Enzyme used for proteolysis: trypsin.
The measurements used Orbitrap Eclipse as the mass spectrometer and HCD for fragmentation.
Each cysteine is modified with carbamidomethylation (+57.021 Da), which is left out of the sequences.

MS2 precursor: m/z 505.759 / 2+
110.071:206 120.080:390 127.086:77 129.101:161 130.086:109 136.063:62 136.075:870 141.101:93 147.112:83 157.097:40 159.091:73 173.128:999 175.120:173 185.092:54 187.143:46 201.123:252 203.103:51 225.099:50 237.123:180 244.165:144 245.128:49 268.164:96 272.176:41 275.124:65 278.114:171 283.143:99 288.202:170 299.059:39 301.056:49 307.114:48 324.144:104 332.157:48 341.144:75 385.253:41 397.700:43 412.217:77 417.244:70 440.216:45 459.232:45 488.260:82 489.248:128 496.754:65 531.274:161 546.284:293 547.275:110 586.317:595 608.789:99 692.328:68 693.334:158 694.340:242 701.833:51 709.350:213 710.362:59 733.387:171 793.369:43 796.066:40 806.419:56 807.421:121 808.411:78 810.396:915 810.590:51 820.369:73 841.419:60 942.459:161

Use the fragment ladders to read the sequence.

For the precursor at m/z 505.759 in charge state 2+, the neutral mass is 1009.503 Da.

y series | from C-terminus | start H2O + H+ (19.018):
y1 175.120: +156.102 = R
y2 288.202: +113.082 = L/I
y3 417.244: +129.042 = E
y4 546.284: +129.040 = E
y5 709.350: +163.066 = Y
y6 810.396: +101.046 = T
Whole peptide (MH+) minus the last y ion: 200.11 = a mass that would fit L/I + S, or T + V

Combined: [200.11 Da]TYEELR. These steps give only the mass of each gap. L stands for leucine or isoleucine, which have the same mass.

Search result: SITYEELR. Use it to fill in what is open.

SI accounts for the 200.11 gap (calc. 200.116).
The peptide's calculated mass is 1009.508 Da.

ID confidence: secure, 99%
Peak labels:
175.120: y1
288.202: y2
417.244: y3
546.284: y4
709.350: y5
810.396: y6
201.123: b2
692.328: y5-NH3
793.369: y6-NH3
173.128: a2
496.754: parent-H2O++
136.075: Y immonium